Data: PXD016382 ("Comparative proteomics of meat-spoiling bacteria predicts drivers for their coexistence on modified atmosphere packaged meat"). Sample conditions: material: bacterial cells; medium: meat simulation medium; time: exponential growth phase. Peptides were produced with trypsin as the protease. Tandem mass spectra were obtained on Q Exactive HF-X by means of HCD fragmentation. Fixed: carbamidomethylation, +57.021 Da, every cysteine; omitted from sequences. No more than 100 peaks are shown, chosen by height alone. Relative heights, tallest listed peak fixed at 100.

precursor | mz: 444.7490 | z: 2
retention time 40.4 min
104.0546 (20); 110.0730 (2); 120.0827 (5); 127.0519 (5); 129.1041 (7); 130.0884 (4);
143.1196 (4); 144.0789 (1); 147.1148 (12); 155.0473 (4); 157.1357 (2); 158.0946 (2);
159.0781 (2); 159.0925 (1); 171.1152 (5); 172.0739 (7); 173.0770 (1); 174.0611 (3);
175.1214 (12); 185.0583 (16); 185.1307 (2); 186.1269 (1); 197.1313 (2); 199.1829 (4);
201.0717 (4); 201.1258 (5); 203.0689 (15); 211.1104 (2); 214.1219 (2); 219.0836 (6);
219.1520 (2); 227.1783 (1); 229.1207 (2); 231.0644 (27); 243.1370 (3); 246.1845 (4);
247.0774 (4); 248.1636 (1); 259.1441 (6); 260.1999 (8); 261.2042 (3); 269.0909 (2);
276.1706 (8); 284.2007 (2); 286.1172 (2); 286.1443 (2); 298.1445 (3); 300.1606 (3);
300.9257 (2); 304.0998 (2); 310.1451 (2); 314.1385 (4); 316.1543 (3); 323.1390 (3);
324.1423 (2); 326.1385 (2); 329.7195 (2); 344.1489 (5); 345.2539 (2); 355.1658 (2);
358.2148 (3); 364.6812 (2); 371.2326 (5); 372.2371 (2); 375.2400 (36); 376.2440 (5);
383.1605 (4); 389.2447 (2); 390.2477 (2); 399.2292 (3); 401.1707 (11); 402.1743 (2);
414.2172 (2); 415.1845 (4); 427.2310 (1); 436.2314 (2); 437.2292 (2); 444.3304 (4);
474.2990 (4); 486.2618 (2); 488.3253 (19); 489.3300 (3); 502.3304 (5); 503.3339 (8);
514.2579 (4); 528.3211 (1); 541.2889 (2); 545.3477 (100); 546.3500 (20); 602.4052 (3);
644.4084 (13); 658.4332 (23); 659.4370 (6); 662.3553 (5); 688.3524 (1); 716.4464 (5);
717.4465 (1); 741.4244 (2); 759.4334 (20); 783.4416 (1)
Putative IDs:
  DDLGIVTR (prob. 99%)
Elemental formula: C37H65N11O14 | Precursor mass error: +13.7 ppm | Intensity explained: 58% | Bonds covered: 6 of 7 | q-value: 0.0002 | Protein: Bifunctional protein GlmU (glmU, A0AAW9JRB1) | Location: 145-152 | Taxon: Carnobacterium maltaromaticum
Interpreted peaks:
175.1214 y_1
276.1706 y_2
375.2400 y_3
488.3253 y_4
545.3477 y_5
658.4332 y_6
329.7195 y_6++
231.0644 b_2
344.1489 b_3
401.1707 b_4
514.2579 b_5
158.0946 y_1-NH3
259.1441 y_2-NH3
358.2148 y_3-NH3
528.3211 y_5-NH3
326.1385 b_3-H2O
383.1605 b_4-H2O
203.0689 a_2
316.1543 a_3
486.2618 a_5
436.2314 precursor-NH3++
143.1196 internal LG-CO
171.1152 internal LG
201.1258 internal VT
229.1207 internal DL
284.2007 internal LGI
286.1443 internal DLG
371.2326 internal GIVT
399.2292 internal DLGI
372.2371 internal GIVT iso1
376.2440 y_3 iso1
402.1743 b_4 iso1
489.3300 y_4 iso1
546.3500 y_5 iso1
659.4370 y_6 iso1
Looks chimeric with: MDGIEVVK (2+, m/z 445.74): y_1 147.1148, y_2 246.1845, b_2 247.0774, b_3 304.0998, y_3 345.2539, y_4 474.2990, y_6 644.4084, y_7 759.4334